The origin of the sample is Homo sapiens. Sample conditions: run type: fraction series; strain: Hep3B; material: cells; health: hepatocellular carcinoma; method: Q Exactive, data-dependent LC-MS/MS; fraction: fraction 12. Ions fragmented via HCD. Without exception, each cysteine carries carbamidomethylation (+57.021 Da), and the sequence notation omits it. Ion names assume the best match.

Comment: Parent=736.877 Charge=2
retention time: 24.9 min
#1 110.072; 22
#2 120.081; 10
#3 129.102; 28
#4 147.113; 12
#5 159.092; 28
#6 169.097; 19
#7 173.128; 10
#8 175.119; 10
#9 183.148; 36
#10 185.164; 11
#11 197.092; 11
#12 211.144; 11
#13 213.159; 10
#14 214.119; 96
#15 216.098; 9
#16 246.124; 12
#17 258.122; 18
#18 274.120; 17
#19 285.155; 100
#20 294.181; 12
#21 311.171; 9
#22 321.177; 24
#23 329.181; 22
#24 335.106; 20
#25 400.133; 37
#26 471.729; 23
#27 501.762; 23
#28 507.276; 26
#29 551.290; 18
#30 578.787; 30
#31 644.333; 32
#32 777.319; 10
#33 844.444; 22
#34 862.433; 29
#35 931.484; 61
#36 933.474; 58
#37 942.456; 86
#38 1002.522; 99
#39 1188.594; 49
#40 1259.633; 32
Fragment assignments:
| m/z | ion |
|---|---|
| 147.113 | y1 |
| 321.177 | y3 |
| 507.276 | y5 |
| 644.333 | y6 |
| 844.444 | y8 |
| 931.484 | y9 |
| 1002.522 | y10 |
| 501.762 | y10++ |
| 1188.594 | y11 |
| 1259.633 | y12 |
| 214.119 | b2 |
| 285.155 | b3 |
| 129.102 | y1-H2O |
| 197.092 | b2-NH3 |
| 258.122 | internal-AW |
| 110.072 | Imm-H |
| 159.092 | Imm-W |
First choice: VNAWASSLHSVSSK
How sure: 99%
Lower-ranked matches: none found
Monoisotopic mass: 1471.7419 Da
Bonds covered: 9 of 13
Residues whose order the peaks leave open: V1-N2, S7-L8, S10-V11